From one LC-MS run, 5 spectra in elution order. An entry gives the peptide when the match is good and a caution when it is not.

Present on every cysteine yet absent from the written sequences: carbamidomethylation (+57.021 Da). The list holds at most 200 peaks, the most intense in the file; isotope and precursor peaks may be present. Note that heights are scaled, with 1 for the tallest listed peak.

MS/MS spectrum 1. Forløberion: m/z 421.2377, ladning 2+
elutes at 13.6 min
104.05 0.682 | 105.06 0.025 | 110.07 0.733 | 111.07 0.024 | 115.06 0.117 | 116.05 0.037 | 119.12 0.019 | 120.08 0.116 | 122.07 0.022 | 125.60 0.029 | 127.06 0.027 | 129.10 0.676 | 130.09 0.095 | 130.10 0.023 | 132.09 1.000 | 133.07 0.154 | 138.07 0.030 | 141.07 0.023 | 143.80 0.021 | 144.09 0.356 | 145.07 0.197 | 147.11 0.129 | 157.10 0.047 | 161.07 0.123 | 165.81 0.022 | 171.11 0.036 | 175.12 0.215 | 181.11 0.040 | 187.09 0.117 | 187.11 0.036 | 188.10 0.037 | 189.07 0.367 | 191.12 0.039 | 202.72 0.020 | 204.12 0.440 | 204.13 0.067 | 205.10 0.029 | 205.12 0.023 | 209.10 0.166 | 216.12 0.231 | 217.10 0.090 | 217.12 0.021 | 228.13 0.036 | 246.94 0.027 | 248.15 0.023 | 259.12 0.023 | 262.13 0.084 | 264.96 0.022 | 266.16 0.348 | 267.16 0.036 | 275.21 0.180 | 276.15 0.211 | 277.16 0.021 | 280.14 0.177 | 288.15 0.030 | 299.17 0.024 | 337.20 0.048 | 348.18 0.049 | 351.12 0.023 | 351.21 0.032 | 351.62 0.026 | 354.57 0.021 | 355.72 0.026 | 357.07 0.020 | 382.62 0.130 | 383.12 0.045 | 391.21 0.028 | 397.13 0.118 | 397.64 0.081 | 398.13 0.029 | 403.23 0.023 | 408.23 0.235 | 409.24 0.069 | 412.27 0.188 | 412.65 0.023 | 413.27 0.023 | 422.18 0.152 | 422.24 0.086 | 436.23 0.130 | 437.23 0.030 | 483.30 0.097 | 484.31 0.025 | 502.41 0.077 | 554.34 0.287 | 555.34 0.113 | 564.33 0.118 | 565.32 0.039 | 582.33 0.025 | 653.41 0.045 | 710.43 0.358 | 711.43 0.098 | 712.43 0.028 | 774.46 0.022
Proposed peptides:
  MGVAAHKK (prob. 0.99)
Mods: none; Calculated mass: 840.4640 Da; Species: Homo sapiens; Measured neutral mass: 840.461 Da
Labelled peaks: 104.05 Imm-M, 105.06 Imm-M iso1, 110.07 Imm-H, 111.07 Imm-H iso1, 129.10 y1-H2O, 130.09 y1-NH3, 147.11 y1, 161.07 a2, 189.07 b2, 228.13 internal-GVA, 275.21 y2, 280.14 internal-AAH, 299.17 internal-GVAA, 337.20 internal-AHK, 348.18 b7++, 355.72 y7++, 408.23 internal-AAHK, 409.24 internal-AAHK iso1, 412.27 y3, 413.27 y3 iso1, 483.30 y4, 554.34 y5, 555.34 y5 iso1, 653.41 y6, 710.43 y7, 711.43 y7 iso1, 712.43 y7 iso2

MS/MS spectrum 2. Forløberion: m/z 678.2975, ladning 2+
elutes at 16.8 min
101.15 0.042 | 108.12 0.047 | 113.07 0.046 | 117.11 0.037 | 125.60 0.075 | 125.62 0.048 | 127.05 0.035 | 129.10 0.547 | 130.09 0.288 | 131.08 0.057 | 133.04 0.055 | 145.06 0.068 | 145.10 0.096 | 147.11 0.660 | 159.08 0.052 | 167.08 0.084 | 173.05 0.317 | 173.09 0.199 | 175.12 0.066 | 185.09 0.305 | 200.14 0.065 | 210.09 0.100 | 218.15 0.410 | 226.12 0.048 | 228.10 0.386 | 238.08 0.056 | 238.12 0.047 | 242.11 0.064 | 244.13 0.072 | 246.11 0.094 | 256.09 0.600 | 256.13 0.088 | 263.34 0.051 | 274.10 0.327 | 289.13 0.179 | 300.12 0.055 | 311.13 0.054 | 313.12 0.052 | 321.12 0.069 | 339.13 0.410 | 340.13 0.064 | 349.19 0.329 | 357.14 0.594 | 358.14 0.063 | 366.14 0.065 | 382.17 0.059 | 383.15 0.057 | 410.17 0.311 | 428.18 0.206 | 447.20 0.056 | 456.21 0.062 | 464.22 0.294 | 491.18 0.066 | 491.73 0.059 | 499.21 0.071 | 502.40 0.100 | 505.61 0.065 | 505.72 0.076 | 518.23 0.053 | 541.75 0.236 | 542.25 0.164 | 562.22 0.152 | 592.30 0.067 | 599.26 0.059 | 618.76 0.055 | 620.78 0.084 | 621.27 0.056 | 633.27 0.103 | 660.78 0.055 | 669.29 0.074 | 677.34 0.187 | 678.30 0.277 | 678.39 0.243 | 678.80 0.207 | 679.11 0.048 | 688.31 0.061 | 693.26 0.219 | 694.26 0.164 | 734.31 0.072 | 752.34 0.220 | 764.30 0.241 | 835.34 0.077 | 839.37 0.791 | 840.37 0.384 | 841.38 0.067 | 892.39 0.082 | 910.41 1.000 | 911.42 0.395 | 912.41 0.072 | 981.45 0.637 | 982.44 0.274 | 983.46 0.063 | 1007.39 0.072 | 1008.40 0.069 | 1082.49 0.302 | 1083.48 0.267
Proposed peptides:
  DGTTAASCKDMAK (prob. 0.99)
Mods: only the fixed ones; Calculated mass: 1354.5857 Da; Species: Homo sapiens; Measured neutral mass: 1354.580 Da
Labelled peaks: 129.10 y1-H2O, 130.09 y1-NH3, 131.08 internal-GT-CO, 133.04 Imm-C(cam), 145.06 a2, 145.10 internal-TA-CO, 147.11 y1, 159.08 internal-GT, 173.05 b2, 173.09 internal-TA, 200.14 y2-H2O, 218.15 y2, 244.13 internal-KD, 246.11 a3, 256.09 b3-H2O, 274.10 b3, 289.13 internal-CK, 349.19 y3, 357.14 b4-H2O, 358.14 b4-H2O iso1, 428.18 b5-H2O, 464.22 y4, 499.21 b6-H2O, 541.75 y10++, 542.25 y10++ iso1, 592.30 y5, 620.78 y12++, 669.29 prec-H2O++, 678.30 prec++, 678.80 prec++ iso1, 752.34 y6, 839.37 y7, 840.37 y7 iso1, 841.38 y7 iso2, 910.41 y8, 911.42 y8 iso1, 981.45 y9, 982.44 y9 iso1, 1082.49 y10

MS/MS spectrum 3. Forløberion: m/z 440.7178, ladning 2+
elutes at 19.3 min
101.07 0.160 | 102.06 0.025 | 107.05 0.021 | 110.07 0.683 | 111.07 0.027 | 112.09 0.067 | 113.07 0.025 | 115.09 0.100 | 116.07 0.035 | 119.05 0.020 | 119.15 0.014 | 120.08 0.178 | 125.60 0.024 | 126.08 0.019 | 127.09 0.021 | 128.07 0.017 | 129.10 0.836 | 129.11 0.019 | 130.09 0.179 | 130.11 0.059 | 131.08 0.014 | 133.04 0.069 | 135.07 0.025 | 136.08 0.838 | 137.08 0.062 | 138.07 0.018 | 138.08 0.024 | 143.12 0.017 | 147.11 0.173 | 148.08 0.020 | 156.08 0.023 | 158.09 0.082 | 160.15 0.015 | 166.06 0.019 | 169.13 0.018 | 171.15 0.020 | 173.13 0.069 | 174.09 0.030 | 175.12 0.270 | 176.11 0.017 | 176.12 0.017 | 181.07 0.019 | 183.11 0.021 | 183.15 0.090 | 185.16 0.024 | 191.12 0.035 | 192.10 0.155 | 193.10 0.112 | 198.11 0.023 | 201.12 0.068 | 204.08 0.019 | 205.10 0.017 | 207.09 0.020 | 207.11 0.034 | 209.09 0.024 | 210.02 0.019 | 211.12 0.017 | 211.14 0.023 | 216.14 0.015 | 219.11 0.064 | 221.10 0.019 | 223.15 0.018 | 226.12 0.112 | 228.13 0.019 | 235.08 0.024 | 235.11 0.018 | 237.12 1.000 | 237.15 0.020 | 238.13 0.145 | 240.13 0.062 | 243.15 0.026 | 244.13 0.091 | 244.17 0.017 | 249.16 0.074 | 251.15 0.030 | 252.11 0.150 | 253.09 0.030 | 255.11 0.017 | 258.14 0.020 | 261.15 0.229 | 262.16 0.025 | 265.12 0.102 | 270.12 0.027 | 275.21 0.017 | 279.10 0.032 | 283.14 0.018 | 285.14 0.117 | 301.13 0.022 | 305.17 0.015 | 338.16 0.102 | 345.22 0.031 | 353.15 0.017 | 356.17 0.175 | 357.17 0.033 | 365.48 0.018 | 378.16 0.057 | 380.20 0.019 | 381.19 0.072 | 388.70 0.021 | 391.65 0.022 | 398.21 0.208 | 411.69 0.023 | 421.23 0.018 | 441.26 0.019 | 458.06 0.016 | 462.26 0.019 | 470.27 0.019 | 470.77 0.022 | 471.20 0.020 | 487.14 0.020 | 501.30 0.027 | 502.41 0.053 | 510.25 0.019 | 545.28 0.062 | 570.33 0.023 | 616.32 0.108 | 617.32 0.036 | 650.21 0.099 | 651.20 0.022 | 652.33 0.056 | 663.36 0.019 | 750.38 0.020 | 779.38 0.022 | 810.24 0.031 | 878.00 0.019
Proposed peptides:
  TYAFHNK (prob. 0.99)
Mods: none; Calculated mass: 879.4239 Da; Species: Homo sapiens; Measured neutral mass: 879.421 Da
Labelled peaks: 110.07 Imm-H, 111.07 Imm-H iso1, 120.08 Imm-F, 129.10 y1-H2O, 130.09 y1-NH3, 130.11 y1-H2O iso1, 136.08 Imm-Y, 137.08 Imm-Y iso1, 147.11 y1, 191.12 internal-AF-CO, 207.11 internal-YA-CO, 219.11 internal-AF, 235.11 internal-YA, 237.12 a2, 238.13 a2 iso1, 243.15 y2-H2O, 244.13 y2-NH3, 252.11 internal-HN, 261.15 y2, 262.16 y2 iso1, 265.12 b2, 285.14 internal-FH, 356.17 internal-AFH, 357.17 internal-AFH iso1, 380.20 y3-H2O, 381.19 y3-NH3, 398.21 y3, 545.28 y4, 616.32 y5, 617.32 y5 iso1, 779.38 y6

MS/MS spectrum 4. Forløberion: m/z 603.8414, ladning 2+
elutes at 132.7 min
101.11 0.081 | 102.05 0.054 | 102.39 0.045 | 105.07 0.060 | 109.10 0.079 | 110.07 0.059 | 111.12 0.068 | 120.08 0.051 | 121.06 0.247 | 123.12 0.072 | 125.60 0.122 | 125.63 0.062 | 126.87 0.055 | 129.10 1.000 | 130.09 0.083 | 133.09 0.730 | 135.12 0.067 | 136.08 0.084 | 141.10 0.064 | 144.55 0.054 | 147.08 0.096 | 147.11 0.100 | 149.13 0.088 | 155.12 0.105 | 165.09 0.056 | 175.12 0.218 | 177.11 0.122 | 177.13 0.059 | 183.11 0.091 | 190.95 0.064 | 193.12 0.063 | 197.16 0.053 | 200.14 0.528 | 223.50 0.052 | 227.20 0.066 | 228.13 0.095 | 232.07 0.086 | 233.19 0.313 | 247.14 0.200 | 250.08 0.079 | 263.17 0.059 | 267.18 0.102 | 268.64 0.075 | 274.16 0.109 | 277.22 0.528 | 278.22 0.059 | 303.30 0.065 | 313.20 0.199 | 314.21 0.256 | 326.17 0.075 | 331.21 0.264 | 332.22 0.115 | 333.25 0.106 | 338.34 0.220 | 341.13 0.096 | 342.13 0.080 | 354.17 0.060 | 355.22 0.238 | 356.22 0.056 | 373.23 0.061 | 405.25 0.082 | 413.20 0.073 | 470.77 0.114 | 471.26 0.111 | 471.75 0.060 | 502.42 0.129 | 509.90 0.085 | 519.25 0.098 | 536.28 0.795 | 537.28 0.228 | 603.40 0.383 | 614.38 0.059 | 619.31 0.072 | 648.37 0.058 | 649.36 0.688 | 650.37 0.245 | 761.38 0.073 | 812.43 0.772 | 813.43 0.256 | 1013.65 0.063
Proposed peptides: no peptide assigned
Measured neutral mass: 1205.668 Da

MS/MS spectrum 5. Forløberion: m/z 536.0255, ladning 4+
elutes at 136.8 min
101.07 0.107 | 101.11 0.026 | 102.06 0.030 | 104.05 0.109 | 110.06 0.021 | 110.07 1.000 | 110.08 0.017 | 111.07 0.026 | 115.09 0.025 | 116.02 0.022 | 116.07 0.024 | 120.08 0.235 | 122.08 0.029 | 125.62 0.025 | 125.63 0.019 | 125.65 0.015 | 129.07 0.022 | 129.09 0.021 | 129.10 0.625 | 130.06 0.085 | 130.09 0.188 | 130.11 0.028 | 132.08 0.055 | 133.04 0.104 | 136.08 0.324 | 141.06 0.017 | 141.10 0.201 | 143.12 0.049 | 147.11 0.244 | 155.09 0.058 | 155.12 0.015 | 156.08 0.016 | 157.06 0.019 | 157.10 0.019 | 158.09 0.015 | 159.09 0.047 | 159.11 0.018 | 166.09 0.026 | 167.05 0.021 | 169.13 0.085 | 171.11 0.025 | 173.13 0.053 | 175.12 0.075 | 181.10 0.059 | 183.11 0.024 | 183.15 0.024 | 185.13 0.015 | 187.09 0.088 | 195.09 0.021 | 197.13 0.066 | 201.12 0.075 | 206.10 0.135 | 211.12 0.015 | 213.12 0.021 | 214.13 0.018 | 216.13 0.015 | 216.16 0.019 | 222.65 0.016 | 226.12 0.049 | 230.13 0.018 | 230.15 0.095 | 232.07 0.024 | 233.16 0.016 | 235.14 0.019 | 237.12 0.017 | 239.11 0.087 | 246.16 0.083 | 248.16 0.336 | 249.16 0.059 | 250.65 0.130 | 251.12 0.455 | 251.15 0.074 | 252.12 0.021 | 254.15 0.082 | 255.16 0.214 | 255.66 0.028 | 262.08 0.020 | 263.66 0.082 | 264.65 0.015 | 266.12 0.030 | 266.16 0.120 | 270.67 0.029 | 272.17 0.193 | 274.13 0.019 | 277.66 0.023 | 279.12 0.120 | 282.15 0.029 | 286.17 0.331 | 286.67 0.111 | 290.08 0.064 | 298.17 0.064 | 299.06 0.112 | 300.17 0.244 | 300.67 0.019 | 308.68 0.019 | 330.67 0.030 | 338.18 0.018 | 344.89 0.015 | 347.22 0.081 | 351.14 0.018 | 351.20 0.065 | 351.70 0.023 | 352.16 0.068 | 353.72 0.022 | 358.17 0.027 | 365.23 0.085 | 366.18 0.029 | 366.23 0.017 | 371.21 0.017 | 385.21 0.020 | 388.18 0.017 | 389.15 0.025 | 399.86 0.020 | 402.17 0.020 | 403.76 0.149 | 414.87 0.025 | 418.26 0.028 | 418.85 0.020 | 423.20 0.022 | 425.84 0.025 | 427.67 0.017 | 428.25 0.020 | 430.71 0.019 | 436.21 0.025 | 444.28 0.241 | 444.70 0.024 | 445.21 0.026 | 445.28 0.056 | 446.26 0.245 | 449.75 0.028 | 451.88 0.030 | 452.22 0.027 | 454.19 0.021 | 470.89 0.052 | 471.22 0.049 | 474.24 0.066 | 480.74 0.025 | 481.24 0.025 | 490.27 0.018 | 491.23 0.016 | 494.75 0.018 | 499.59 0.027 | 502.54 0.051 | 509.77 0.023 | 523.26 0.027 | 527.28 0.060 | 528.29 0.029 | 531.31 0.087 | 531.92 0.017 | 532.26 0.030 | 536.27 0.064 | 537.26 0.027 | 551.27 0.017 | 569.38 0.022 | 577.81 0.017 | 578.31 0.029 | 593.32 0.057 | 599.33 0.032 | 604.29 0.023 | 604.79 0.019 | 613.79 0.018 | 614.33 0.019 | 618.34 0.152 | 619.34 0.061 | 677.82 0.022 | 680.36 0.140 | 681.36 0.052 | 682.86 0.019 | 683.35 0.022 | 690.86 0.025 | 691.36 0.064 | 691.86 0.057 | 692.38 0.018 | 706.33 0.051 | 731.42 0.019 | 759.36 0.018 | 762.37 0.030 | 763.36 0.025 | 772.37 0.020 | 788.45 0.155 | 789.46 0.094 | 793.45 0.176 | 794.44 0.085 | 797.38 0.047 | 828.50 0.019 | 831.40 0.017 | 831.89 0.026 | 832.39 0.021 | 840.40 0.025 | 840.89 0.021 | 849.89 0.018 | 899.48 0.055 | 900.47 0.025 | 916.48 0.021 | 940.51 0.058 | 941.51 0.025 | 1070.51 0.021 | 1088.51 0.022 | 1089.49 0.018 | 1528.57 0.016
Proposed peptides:
  HKVYACEVTHQGLSSPVTK (prob. 0.99)
Mods: only the fixed ones; Calculated mass: 2140.0735 Da; Measured neutral mass: 2140.073 Da
Labelled peaks: 101.07 Imm-Q, 101.11 Imm-K, 102.06 Imm-E, 110.07 Imm-H, 111.07 Imm-H iso1, 116.07 y2-NH3++, 129.10 y1-H2O, 130.09 y1-NH3, 130.11 y1-H2O iso1, 133.04 Imm-C(cam), 136.08 Imm-Y, 147.11 y1, 222.65 y4++, 230.15 y2-H2O, 248.16 y2, 249.16 y2 iso1, 264.65 b4++, 266.16 b2, 298.17 internal-PVT, 300.17 b5++, 300.67 b5++ iso1, 347.22 b3-H2O, 365.23 b3, 366.23 b3 iso1, 385.21 internal-LSSP, 389.15 internal-CEV, 444.28 y4, 444.70 b7++, 445.21 b7++ iso1, 445.28 y4 iso1, 449.75 y9-H2O++, 451.88 b11+++, 452.22 b11+++ iso1, 470.89 b12+++, 471.22 b12+++ iso1, 527.28 y10++, 531.31 y5, 577.81 y11++, 599.33 b5, 604.29 b10-H2O++, 604.79 b10-H2O++ iso1, 618.34 y6, 619.34 y6 iso1, 682.86 y13-H2O++, 683.35 y13-NH3++, 731.42 y7, 759.36 b6, 762.37 b13++, 763.36 y14-NH3++, 788.45 y8, 789.46 y8 iso1, 797.38 b14-NH3++, 840.40 b15-H2O++, 899.48 y9-NH3, 900.47 y9-NH3 iso1, 1070.51 b9-H2O, 1088.51 b9

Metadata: Species in the dataset: Mycobacterium tuberculosis and Homo sapiens. Sample conditions: extract: FASP tryptic digest. Enzymatic digestion was performed using trypsin. Run on Q Exactive, fragmented with HCD.